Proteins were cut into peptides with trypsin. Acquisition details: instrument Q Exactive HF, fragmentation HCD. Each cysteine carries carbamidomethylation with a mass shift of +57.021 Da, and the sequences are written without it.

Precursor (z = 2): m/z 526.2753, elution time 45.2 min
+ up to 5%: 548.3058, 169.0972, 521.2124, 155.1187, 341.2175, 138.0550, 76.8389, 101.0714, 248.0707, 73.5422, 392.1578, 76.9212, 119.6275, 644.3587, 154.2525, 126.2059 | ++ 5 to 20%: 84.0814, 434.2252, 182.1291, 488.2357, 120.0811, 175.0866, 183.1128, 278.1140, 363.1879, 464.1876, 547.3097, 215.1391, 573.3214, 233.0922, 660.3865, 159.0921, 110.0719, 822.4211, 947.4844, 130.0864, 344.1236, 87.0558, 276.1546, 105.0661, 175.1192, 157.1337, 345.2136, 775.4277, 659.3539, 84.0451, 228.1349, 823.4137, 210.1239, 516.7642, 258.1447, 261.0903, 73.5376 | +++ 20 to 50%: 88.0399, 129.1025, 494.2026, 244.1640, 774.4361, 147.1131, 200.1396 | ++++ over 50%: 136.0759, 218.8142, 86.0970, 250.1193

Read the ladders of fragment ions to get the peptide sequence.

The precursor appears at m/z 526.2753 with charge 2+; its neutral mass is 1050.536 Da.

The y series goes from the C-terminus, and its starting value is water plus a proton (19.018):
y1 147.1131: +128.0953 = K
y2 276.1546: +129.0415 = E
y3 363.1879: +87.0333 = S
y4 434.2252: +71.0373 = A
y5 547.3097: +113.0845 = L/I
y7 774.4361: +227.1264 = a gap (could be A + R, or L/I + N, or Q + V, in either order)
Last y ion to MH+: 277.11 = a gap (could be N + Y, in either order)

Here is the b series, read from the N-terminus and starting from a proton (1.007):
b2 278.1140: +277.1067 = a gap (could be N + Y, in either order)
b3 392.1578: +114.0438 = N

Joining the ladders at b 392.1578 and y 547.3097: 113.08 = L/I

That gives [277.1067 Da]NLLASEK; these steps do not settle the rest. I and L are not distinguished.

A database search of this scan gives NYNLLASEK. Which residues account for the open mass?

277.1067: NY, 277.106 by calculation
Total: 1050.535 Da calculated, 1050.536 Da from the precursor.

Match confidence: high, 99%
Peak assignments:
- 147.1131: y(1)
- 276.1546: y(2)
- 363.1879: y(3)
- 434.2252: y(4)
- 547.3097: y(5)
- 774.4361: y(7)
- 278.1140: b(2)
- 392.1578: b(3)
- 129.1025: y(1)-H2O
- 130.0864: y(1)-NH3
- 258.1447: y(2)-H2O
- 261.0903: b(2)-NH3
- 87.0558: a(1)
- 250.1193: a(2)
- 341.2175: int. NLL
- 84.0451: imm E-H2O
- 84.0814: imm K-NH3
- 86.0970: imm L/I
- 136.0759: imm Y